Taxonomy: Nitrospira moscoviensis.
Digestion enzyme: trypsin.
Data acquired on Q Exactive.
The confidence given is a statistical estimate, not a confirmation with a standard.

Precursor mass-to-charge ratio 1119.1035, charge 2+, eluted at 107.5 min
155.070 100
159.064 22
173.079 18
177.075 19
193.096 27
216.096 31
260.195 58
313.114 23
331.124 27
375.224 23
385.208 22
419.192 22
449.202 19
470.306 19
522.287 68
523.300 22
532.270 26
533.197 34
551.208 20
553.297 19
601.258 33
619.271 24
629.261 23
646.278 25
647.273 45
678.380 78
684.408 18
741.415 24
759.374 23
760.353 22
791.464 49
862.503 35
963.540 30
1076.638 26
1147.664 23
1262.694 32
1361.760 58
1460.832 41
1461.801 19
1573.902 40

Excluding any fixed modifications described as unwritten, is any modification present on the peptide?
No, nothing to report.

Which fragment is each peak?
y2 +IK = 260.195, y3 +D = 375.224, y4 +F = 522.287, y6 +GV = 678.380, y7 +L = 791.464, y8 +A = 862.503, y9 +T = 963.540, y10 +I = 1076.638, y11 +A = 1147.664, y12 +D = 1262.694, y13 +V = 1361.760, y14 +V = 1460.832, y15 +L = 1573.902, b5 = 551.208, b5-H2O = 533.197, b6-H2O = 646.278, b6-NH3 = 647.273, b7-H2O = 759.374, b7-NH3 = 760.353, a2 = 193.096, int(NT) = 216.096, int(DNT-H2O) = 313.114, int(DNT) = 331.124, int(VVDA) = 385.208, int(GVFD) = 419.192

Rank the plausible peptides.
GYDNTILVVDAITALGVFDIK
P(correct): 0.99
Not ruled out: -

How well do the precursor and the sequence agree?
Error in ppm: -3.0 (calculated m/z 1119.1068).

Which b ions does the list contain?
b5.

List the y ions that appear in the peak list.
y2, y3, y4, y6, y7, y8, y9, y10, y11, y12, y13, y14 and y15.

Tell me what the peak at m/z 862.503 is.
mz=862.503; ion=y8; description=the last 8 residues (ALGVFDIK), charge 1+